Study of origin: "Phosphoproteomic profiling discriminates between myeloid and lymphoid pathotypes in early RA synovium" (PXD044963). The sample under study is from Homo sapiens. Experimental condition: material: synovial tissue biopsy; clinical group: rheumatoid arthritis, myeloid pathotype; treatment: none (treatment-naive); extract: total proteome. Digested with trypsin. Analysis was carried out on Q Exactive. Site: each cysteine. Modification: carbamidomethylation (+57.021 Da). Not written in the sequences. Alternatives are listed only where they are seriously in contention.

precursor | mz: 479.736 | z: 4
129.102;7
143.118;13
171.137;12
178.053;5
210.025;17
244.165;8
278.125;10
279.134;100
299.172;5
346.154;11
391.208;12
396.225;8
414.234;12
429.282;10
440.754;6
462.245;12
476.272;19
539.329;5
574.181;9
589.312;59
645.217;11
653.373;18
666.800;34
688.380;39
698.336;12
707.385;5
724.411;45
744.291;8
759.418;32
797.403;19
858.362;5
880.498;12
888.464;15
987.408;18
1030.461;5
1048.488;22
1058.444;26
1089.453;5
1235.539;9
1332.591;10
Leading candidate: no peptide assigned